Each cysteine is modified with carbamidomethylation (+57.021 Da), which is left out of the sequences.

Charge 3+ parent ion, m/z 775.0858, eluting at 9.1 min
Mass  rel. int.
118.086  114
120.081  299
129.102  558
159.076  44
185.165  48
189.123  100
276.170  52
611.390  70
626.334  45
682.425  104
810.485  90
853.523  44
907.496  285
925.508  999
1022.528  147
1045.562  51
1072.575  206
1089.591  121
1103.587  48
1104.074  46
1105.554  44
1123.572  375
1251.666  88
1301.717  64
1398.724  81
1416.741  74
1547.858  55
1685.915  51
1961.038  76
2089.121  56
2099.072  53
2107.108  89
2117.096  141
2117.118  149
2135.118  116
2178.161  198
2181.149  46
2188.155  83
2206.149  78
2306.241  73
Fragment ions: 118.086: y1; 189.123: y2; 907.496: y8; 1022.528: y9; 1123.572: y10; 1251.666: y11; 626.334: y11 2+; 1398.724: y12; 611.390: b5; 682.425: b6; 810.485: b7; 925.508: b8; 1072.575: b9; 1301.717: b11; 1416.741: b12; 1685.915: b14; 1961.038: b16; 2135.118: b18; 2206.149: b19; 1103.587: b19 2+; 1105.554: y10-H2O; 2117.118: b18-H2O; 2188.155: b19-H2O; 185.165: a2; 2178.161: a19; 159.076: int SA; 276.170: int FK; 120.081: F immonium
Best match: LVREIAQDFKTDLRFQSSAV (prob. 0.99)
Modified residues: none | Formula: C103H167N29O32 | Monoisotopic mass: 2322.2332 Da | Mass error: +1.0 ppm | Observed mass: 2322.236 Da

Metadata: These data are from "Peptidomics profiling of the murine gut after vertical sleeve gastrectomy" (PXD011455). Taxon: Mus musculus. The study asks whether raised plasma GLP-1 and PYY after bariatric surgery come from changes in gut hormone production. Peptides were profiled in stomach, intestinal regions and pancreas of mice after vertical sleeve gastrectomy or sham surgery. Conditions of this sample: extract: 80% acetonitrile supernatant, HLB solid phase extraction, reduced and alkylated peptides. These peptides were analyzed without prior protease digestion. Mass spectrometer used: Q Exactive.